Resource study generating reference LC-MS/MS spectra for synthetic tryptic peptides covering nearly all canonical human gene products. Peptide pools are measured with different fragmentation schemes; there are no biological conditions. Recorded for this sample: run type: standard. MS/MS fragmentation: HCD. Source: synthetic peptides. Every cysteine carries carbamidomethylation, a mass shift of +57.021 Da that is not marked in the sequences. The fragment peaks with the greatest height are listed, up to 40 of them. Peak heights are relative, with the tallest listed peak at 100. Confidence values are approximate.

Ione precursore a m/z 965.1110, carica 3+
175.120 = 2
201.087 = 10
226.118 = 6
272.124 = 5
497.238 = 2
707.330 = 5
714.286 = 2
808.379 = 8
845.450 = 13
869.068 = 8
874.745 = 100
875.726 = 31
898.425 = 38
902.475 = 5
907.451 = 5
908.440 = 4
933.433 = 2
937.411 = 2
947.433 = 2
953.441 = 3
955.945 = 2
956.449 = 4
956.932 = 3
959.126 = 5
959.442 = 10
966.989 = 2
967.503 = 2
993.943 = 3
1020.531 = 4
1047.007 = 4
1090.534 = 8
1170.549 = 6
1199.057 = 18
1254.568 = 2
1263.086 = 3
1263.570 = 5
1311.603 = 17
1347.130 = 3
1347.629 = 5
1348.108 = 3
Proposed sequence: AEAPQGCSCENPRGPYVLVTGATSTDR
Reliability: 99%
Elemental formula: C118H189N37O44S2; Precursor error: -0.7 ppm; Explained intensity: 80%; Cleavages seen: 15 of 26; Order not shown by the fragments: A1-E2, P12-V17, G21-D26
Assigned peaks: 175.120 [y1], 201.087 [b2], 272.124 [b3], 497.238 [b5], 707.330 [y7], 714.286 [b7], 808.379 [y8], 845.450 [y16^2+], 874.745 [y24^3+], 898.425 [y25^3+], 902.475 [y17^2+], 907.451 [y9], 937.411 [b17^2+], 959.126 [precursor-H2O^3+], 959.442 [precursor-NH3^3+], 966.989 [y18^2+], 993.943 [b18^2+], 1020.531 [y10], 1047.007 [y19^2+], 1090.534 [y20^2+], 1170.549 [y21^2+], 1199.057 [y22^2+], 1254.568 [y23-NH3^2+], 1263.086 [y23^2+], 1311.603 [y24^2+], 1347.130 [y25^2+], 1347.629 [y25^2+ isotope]